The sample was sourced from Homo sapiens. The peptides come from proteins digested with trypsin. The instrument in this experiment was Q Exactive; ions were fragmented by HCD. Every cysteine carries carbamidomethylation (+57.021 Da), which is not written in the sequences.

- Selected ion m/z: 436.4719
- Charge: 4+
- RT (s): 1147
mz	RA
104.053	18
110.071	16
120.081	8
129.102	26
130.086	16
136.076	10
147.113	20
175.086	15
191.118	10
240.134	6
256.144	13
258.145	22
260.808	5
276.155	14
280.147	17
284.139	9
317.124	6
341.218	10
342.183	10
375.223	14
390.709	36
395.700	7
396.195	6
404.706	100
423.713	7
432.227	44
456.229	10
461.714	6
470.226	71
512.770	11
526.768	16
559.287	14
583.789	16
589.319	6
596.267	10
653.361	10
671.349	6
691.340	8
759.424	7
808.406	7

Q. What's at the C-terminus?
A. Lysine, i.e. K.

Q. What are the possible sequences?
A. RKEQEHMINW[Oxidation]VEK, probability 0.90

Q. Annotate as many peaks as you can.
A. 147.11 [y(1)] | 276.16 [y(2)] | 375.22 [y(3)] | 691.34 [y(5)] | 671.35 [b(5)] | 808.41 [b(6)] | 404.71 [b(6)++] | 470.23 [b(7)++] | 526.77 [b(8)++] | 583.79 [b(9)++] | 129.10 [y(1)-H2O] | 130.09 [y(1)-NH3] | 258.15 [y(2)-H2O] | 559.29 [y(4)-H2O] | 280.15 [y(4)-H2O++] | 395.70 [b(6)-H2O++] | 396.20 [b(6)-NH3++] | 461.71 [b(7)-NH3++] | 317.12 [internal NW[Oxidation]] | 104.05 [imm(M)] | 110.07 [imm(H)]

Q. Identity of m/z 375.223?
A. At m/z 375.223: y(3), corresponding to the last 3 residues (VEK), charge 1+.